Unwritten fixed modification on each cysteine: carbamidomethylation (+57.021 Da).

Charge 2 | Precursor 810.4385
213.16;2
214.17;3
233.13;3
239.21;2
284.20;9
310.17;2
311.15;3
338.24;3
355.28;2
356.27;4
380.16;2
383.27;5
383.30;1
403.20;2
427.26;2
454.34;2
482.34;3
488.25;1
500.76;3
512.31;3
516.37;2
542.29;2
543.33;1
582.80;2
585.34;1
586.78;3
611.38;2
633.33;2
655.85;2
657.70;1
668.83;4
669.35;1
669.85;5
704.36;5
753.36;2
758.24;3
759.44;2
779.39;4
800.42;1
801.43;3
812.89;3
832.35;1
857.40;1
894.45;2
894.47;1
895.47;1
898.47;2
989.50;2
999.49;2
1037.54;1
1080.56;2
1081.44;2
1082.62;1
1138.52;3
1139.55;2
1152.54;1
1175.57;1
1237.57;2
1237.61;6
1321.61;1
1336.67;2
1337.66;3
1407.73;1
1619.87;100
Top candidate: VLAVVEN[Deamidated]DLREAYK
Assignment confidence: 0.90
Precursor mass error: +3.6 ppm
Explained intensity: 59%
Backbone bonds with an ion: 7 of 13
From protein: Polyribonucleotide nucleotidyltransferase (pnp, Q57A96)
Position in protein: 245-258
Species: Brucella abortus
Observed mass: 1618.862 Da
Residues the ladder does not order: V1-L2, D8-A12, Y13-K14
Identified fragments: [(213.16, "b2+"), (284.20, "b3+"), (310.17, "y2+"), (383.27, "b4+"), (611.38, "b6+"), (655.85, "b12++"), (668.83, "y11++"), (704.36, "y12++"), (801.43, "parent-H2O++"), (894.47, "y7+"), (1138.52, "y9+"), (1237.61, "y10+"), (1336.67, "y11+"), (1407.73, "y12+"), (1619.87, "parent+")]

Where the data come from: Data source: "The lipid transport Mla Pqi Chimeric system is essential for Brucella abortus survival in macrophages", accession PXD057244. The specimen is from Brucella abortus. Sample details: material: cell lysate; extract: Strep-tag affinity pull-down of MpcA (MagStrep XT beads). enzyme=trypsin. Note that the instrument was timsTOF Pro.